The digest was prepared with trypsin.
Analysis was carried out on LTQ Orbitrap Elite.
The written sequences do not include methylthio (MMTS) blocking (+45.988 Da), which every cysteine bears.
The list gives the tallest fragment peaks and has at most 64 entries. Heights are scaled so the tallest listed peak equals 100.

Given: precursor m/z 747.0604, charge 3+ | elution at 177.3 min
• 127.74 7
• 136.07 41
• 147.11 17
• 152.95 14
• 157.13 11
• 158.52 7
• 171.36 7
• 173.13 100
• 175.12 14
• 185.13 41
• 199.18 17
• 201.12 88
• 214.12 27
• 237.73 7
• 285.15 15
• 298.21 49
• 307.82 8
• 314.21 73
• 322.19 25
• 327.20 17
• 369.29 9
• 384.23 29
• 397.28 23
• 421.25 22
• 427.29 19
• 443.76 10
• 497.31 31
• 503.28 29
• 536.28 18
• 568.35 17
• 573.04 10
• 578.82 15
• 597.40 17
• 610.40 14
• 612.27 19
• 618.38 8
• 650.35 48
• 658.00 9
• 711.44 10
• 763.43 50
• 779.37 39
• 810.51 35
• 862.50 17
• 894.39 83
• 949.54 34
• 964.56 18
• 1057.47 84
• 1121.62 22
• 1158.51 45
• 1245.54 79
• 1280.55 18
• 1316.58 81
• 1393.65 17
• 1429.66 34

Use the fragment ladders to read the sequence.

The precursor at m/z 747.0604, charge 3+, has a neutral mass of 2238.159 Da.

The y ions, taken from the C-terminus, build up from water plus a proton (19.018):
y1 175.12: +156.10 = R
y2 322.19: +147.07 = F
y3 421.25: +99.06 = V
y4 536.28: +115.03 = D
y6 779.37: +243.09 = possibly D + Q, or E + N, or G + W (order not shown)
y7 894.39: +115.02 = D
y8 1057.47: +163.08 = Y
y9 1158.51: +101.04 = T
y10 1245.54: +87.03 = S
y11 1316.58: +71.04 = A
y12 1429.66: +113.08 = L/I
Taking the last y ion from MH+ leaves 809.51 = an unresolved gap

b-ion series, N-terminus onward, starting at 1.007 (a proton):
b2 201.12: +200.11 = possibly L/I + S, or T + V (order not shown)
b3 314.21: +113.09 = L/I
b4 427.29: +113.08 = L/I
b6 597.40: +170.11 = possibly A + V, or G + L/I (order not shown)
b7 711.44: +114.04 = N
b8 810.51: +99.07 = V

Reading, N- to C-terminus: [200.11]LL[170.11]NVLASTYD[243.09]DVFR (unresolved stretches are given as masses). L stands for leucine or isoleucine, which have the same mass.

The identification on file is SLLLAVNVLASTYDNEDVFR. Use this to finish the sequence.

Gap 200.11 -> SL (200.116)
Gap 170.11 -> AV (170.106)
Gap 243.09 -> NE (243.086)
Total: 2238.153 Da calculated, 2238.159 Da from the precursor.

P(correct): 0.99
Explained peaks: {"175.12": "y1+", "322.19": "y2+", "421.25": "y3+", "536.28": "y4+", "779.37": "y6+", "894.39": "y7+", "1057.47": "y8+", "1158.51": "y9+", "1245.54": "y10+", "1316.58": "y11+", "1429.66": "y12+", "201.12": "b2+", "314.21": "b3+", "427.29": "b4+", "597.40": "b6+", "711.44": "b7+", "810.51": "b8+", "173.13": "a2+", "214.12": "internal-VN", "285.15": "internal-AVN", "298.21": "internal-LLA", "327.20": "internal-NVL", "384.23": "internal-AVNV", "136.07": "imm. Y"}